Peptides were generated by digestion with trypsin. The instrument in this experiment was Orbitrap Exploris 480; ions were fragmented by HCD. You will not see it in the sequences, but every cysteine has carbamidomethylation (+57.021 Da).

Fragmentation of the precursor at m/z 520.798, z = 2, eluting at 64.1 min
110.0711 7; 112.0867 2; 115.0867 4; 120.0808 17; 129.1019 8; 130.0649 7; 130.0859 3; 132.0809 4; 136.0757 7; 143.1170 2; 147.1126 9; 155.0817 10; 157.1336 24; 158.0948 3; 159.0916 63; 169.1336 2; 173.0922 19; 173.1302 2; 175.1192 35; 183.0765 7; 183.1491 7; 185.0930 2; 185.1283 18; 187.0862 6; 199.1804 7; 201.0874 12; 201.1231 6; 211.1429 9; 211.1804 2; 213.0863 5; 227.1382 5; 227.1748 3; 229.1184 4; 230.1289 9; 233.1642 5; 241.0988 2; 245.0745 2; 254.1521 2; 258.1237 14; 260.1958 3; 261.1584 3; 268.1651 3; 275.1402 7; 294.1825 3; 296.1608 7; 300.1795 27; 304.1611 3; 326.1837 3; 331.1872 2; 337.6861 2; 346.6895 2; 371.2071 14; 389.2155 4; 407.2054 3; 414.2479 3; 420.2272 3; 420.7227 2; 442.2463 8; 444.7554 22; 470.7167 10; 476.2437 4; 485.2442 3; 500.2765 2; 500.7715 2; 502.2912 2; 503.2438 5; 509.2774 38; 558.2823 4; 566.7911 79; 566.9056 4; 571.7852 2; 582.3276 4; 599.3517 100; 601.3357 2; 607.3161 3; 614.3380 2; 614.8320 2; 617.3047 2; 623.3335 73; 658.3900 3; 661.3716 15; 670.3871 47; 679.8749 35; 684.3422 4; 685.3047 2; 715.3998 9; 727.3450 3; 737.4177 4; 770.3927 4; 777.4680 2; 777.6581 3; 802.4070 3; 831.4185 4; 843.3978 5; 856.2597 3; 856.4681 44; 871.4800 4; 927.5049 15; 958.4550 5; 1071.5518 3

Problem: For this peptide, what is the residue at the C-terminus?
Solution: It is arginine (R).

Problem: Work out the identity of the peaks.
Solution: y5 at 599.3517, immonium W at 159.0916, y6 at 670.3871, y7 at 856.4681, y1 at 175.1192, y5²⁺ at 300.1795, a2 at 157.1336, b2 at 185.1283, y8 at 927.5049, b3 at 371.2071, b4 at 442.2463, y3 at 389.2155, y5-NH3 at 582.3276, a4 at 414.2479, y1-NH3 at 158.0948, y7-NH3²⁺ at 420.2272, immonium R-NH3 at 112.0867

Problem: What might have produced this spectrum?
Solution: LAWAPLVDR [firm, 99%]

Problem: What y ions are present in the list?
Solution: y1, y3, y5, y6, y7 and y8.

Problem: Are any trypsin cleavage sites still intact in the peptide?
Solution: No missed cleavages.

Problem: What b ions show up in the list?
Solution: b2, b3 and b4.

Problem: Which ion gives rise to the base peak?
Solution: That's y5 at m/z 599.3517, in other words the last 5 residues (PLVDR), charge 1+.